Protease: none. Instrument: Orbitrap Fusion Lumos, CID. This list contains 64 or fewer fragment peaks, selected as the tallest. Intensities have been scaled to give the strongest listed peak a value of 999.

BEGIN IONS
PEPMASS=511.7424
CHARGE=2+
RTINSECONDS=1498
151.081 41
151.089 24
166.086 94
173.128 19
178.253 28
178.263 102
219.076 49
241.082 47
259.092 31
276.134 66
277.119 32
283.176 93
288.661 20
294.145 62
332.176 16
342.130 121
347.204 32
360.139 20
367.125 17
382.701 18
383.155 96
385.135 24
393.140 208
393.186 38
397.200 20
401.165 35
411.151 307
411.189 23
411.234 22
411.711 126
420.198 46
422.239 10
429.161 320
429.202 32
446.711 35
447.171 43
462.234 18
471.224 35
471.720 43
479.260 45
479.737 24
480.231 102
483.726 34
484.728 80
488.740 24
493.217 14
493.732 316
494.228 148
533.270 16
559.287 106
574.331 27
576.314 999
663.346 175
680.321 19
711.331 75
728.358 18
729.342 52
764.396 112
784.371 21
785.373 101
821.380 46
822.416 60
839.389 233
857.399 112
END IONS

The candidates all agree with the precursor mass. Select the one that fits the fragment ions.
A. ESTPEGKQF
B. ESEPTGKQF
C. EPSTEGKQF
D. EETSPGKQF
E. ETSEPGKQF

Select D (EETSPGKQF).

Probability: 99%
Fragment assignments: 576.314 -> y5+, 429.161 -> b4-H2O+, 839.389 -> b8-H2O+, 663.346 -> y6+, 342.130 -> b3-H2O+, 857.399 -> b8+, 764.396 -> y7+, 559.287 -> y5-NH3+, 166.086 -> y1+, 283.176 -> int. PGK, 711.331 -> b7-H2O+, 276.134 -> y2-H2O+, 294.145 -> y2+, 729.342 -> b7+, 241.082 -> b2-H2O+, 420.198 -> b8-H2O++, 479.260 -> y4+, 447.171 -> b4+, 429.202 -> b8++, 277.119 -> y2-NH3+, 259.092 -> b2+, 411.234 -> int. PGKQ, 288.661 -> y5++, 360.139 -> b3+, 382.701 -> y7++, 462.234 -> y4-NH3+, 332.176 -> y6++, 422.239 -> y3+